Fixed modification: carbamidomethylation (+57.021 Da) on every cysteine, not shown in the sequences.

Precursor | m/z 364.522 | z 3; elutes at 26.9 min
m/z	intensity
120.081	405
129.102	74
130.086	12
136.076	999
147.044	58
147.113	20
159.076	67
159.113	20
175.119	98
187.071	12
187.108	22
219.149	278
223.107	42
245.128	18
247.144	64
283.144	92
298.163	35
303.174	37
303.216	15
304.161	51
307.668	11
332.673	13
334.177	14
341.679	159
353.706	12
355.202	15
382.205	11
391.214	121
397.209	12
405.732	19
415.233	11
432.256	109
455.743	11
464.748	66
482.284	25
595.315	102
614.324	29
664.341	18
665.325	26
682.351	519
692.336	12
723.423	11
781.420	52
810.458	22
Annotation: immonium F at 120.081, immonium Y at 136.076, int. VS-28 at 159.113, y1 at 175.119, int. VS at 187.108, int. FV-28 at 219.149, int. FV at 247.144, a2 at 283.144, y4(2+) at 298.163, y2 at 304.161, y5-18(2+) at 332.673, int. FVS at 334.177, y5(2+) at 341.679, y6(2+) at 391.214, y3-17 at 415.233, y3 at 432.256, y7-18(2+) at 455.743, y7(2+) at 464.748, y4 at 595.315, y5-18 at 664.341, y5-17 at 665.325, y5 at 682.351, y6 at 781.420
Putative IDs:
1. YFVSYKER - secure, 99%
PTMs: none | Theoretical neutral mass: 1090.5447 Da | Share of listed intensity explained: 86% | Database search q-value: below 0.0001 | Neutral mass: 1090.544 Da | Order not fixed by the main ion series: none

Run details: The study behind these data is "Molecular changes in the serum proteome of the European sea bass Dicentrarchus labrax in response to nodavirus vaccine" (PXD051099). The sample was taken from Dicentrarchus labrax. Recorded for this sample: material: blood serum. Digested with trypsin. Instrument | Orbitrap Exploris 480.